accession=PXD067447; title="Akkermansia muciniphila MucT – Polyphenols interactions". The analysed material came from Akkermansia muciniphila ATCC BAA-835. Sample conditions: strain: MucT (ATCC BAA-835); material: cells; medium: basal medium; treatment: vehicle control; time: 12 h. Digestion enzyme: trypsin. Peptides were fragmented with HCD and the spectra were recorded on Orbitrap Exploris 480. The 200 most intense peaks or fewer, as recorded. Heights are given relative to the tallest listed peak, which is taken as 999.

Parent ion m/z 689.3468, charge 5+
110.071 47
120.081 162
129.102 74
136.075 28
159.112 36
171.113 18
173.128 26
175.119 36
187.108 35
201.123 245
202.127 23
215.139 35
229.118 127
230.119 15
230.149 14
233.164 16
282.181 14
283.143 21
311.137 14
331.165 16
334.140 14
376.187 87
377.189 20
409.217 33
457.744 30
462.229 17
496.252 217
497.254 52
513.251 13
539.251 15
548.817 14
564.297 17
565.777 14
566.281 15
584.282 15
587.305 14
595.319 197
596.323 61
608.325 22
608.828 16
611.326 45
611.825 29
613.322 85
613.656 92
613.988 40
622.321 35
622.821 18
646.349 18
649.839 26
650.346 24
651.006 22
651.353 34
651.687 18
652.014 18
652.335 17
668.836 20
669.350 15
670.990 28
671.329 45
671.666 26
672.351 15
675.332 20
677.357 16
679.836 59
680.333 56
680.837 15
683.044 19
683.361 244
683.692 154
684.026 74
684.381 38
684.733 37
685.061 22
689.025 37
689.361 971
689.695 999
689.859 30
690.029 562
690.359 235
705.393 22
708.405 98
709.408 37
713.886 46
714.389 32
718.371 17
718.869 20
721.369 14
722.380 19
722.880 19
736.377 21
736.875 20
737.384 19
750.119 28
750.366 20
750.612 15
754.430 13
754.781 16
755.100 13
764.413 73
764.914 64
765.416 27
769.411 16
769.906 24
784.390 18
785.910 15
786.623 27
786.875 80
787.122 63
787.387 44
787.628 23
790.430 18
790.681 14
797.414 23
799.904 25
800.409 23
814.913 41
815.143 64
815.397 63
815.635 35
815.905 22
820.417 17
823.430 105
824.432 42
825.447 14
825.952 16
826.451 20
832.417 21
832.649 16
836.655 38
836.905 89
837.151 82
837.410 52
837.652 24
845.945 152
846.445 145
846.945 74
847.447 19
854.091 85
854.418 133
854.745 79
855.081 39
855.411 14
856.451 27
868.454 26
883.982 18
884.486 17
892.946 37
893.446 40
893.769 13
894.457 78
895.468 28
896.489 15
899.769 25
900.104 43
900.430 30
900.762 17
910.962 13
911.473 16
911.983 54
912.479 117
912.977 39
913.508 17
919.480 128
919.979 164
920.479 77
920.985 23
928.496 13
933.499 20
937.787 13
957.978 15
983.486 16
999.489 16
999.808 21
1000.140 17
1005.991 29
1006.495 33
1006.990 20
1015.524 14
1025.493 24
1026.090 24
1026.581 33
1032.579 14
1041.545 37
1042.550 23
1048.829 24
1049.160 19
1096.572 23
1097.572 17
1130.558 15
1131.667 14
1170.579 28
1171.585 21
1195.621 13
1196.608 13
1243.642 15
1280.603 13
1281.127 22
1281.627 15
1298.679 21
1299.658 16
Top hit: VSLFDALHPLSDHPEWYVDGLHPTEQGARR 90%
Calculated monoisotopic mass: 3441.6854 Da | Precursor mass error: +3.5 ppm | Matched intensity: 9% | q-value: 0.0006 | Protein match: Lipolytic protein G-D-S-L family (Amuc_0455, B2UNI1) | Protein positions: 194-223 | Order taken from the database: V1-S2, L3-F4, D5-L7, H8-H13, P14-E15, G20-H22, T24-R29
Fragment annotation:
ion	m/z
y1 +R	175.12
y7²⁺	409.22
y8²⁺ +P	457.74
y11²⁺ +GLH	611.33
y12²⁺ +D	668.84
y13²⁺ +V	718.37
y14²⁺ +Y	799.90
y15²⁺ +W	892.95
y17²⁺ +PE	1005.99
y23³⁺	899.77
y26³⁺ +DAL	999.49
b2 +VS	187.11
b3-H2O	282.18
a2	159.11
Imm-H	110.07
Imm-F	120.08
Imm-Y	136.08
y11²⁺+i	611.83
y13²⁺+i	718.87
y14²⁺+i	800.41
y15²⁺+i	893.45
y23³⁺+i	900.10
y23³⁺+2i	900.43
y23³⁺+3i	900.76
y17²⁺+i	1006.50
y17²⁺+2i	1006.99
Another precursor seems to contribute: DLFYTKKEFADLVSYAR (3+), giving b2 229.12, b3 376.19, y4 496.25, b4 539.25, y5 595.32, y6 708.41, y7 823.43, b7 896.49, y10 1170.58, b10 1243.64, y11 1298.68